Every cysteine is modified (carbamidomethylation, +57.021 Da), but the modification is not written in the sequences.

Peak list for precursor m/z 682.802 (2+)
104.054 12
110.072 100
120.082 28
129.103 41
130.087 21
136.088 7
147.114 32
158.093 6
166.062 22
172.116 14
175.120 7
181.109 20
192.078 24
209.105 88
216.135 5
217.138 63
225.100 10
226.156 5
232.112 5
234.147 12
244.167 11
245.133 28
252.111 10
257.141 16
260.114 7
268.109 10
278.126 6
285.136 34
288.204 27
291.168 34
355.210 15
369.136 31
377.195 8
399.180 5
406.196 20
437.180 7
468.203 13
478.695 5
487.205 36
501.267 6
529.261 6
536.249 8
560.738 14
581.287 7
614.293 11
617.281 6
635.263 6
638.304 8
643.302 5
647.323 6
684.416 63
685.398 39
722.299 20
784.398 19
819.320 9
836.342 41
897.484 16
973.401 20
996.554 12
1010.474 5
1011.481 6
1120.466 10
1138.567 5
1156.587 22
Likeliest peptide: MLFHNSNDDGSK
Estimated confidence: 99%
Formula: C56H85N17O21S; Monoisotopic mass: 1363.5827 Da; Explained intensity: 53%; Bonds covered: 10 of 11; Taxon: Candida albicans; Residues the ladder does not order: N7-D8
Annotated peaks: Imm-M at 104.05 | Imm-H at 110.07 | Imm-F at 120.08 | y1-18 at 129.10 | y1-17 at 130.09 | y1 at 147.11 | y2-18 at 216.14 | a2 at 217.14 | y2 at 234.15 | b2 at 245.13 | HN internal at 252.11 | FH-28 internal at 257.14 | FH internal at 285.14 | y3 at 291.17 | FHN internal at 399.18 | y4 at 406.20 | y9-17^2 at 478.70 | y9^2 at 487.21 | a4 at 501.27 | b4 at 529.26 | y10^2 at 560.74 | y11^2 at 617.28 | y6 at 635.26 | b5 at 643.30 | y7 at 722.30 | y8-17 at 819.32 | y8 at 836.34 | y9 at 973.40 | y10 at 1120.47

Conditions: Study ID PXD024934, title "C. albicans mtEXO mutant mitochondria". The analysed material came from Candida albicans. The sample: material: isolated mitochondria; extract: FASP trypsin digest. Proteins were cut into peptides with trypsin. The instrument was LTQ Orbitrap Elite, and the fragmentation method was HCD.